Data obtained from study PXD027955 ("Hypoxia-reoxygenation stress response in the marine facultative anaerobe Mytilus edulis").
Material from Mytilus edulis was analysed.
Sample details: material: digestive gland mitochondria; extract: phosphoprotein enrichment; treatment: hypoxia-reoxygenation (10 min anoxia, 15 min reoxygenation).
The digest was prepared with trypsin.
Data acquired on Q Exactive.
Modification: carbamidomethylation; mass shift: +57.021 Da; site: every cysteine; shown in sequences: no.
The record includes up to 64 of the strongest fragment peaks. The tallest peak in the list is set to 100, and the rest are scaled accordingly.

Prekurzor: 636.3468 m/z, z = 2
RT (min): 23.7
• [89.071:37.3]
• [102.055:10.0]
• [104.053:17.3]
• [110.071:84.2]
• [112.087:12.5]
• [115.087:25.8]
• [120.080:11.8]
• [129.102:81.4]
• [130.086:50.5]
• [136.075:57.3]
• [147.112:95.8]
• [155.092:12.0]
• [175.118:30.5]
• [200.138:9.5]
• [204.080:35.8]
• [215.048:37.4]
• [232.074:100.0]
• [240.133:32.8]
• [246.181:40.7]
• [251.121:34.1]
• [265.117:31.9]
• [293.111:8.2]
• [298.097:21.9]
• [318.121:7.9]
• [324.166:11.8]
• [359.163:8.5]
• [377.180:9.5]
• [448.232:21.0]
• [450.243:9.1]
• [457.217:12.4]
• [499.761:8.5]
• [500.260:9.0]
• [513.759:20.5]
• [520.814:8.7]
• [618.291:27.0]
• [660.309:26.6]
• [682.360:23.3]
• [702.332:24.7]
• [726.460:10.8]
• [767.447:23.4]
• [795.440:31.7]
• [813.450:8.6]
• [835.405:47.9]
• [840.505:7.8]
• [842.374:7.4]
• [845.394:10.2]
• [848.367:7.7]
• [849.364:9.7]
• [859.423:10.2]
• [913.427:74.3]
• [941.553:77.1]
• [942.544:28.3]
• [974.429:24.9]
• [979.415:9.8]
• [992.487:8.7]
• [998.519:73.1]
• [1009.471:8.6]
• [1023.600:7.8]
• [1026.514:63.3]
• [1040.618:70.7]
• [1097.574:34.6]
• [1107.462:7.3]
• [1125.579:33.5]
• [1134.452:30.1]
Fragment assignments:
147.112: y(1)
246.181: y(2)
726.460: y(6)
840.505: y(7)
941.553: y(8)
1040.618: y(9)
520.814: y(9)(2+)
232.074: b(2)
702.332: b(6)
913.427: b(8)
457.217: b(8)(2+)
1026.514: b(9)
513.759: b(9)(2+)
1125.579: b(10)
129.102: y(1)-H2O
130.086: y(1)-NH3
1023.600: y(9)-NH3
204.080: a(2)
998.519: a(9)
112.087: imm. R-NH3
Likeliest peptide: ACVTNRPNIVK
Confidence in the match: 0.99
Precursor error: -2.0 ppm | Bond coverage: 8 of 10 | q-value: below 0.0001 | Measured neutral mass: 1270.679 Da